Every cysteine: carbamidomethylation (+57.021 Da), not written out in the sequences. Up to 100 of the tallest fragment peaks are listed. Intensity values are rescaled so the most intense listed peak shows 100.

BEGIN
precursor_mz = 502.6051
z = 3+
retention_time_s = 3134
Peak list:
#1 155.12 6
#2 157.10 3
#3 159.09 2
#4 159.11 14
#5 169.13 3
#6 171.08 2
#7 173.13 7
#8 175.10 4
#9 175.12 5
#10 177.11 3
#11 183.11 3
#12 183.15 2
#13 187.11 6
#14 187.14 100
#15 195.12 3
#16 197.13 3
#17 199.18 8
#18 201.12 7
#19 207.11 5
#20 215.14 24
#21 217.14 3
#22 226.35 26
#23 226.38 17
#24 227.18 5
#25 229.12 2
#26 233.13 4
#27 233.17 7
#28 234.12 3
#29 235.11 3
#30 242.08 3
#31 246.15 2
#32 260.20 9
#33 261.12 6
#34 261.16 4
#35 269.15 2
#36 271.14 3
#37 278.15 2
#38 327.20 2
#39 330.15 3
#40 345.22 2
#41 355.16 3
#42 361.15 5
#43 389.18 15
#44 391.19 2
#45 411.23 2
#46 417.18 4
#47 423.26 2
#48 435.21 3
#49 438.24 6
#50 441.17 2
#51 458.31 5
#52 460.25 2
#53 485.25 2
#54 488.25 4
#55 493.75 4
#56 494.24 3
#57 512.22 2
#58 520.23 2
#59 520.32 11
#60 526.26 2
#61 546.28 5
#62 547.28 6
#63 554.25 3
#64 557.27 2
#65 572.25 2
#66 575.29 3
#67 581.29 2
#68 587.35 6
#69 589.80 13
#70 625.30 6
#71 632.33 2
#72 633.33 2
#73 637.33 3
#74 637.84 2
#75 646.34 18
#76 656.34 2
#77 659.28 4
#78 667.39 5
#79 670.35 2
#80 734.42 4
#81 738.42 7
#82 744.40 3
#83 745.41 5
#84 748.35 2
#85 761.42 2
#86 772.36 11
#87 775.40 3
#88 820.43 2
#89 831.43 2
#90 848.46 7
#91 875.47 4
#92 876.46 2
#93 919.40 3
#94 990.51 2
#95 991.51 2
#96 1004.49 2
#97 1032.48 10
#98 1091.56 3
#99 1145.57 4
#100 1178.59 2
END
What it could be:
#1 TLLSTDHAFPYIK (99%)
Modified residues: none; Molecular formula: C71H108N16O20; Precursor mass error: +0.6 ppm; Source protein: Dedicator of cytokinesis protein 6 (DOCK6, Q96HP0); Organism: Homo sapiens; Neutral mass: 1504.793 Da; Order not fixed by the main ion series: T1-L2, I12-K13
Assignments: 187.14 (a2+); 215.14 (b2+); 646.34 (y11++); 589.80 (y10++); 520.32 (y4+); 260.20 (y2+); 738.42 (y6+); 438.24 (y7++); 667.39 (y5+); 546.28 (y9++); 493.75 (b9++); 875.47 (y7+); 637.33 (y11-H2O++); 1091.56 (y9+); 197.13 (b2-H2O+); 1178.59 (y10+); 991.51 (y8+ isotope); 990.51 (y8+); 441.17 (int(STDH)); 423.26 (y3+); 581.29 (y10-NH3++)

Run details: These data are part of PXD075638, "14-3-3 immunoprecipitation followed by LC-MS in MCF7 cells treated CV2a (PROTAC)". Species: Homo sapiens. Digested with trypsin. Fragmentation was carried out by HCD, with Orbitrap Exploris 480 as the instrument.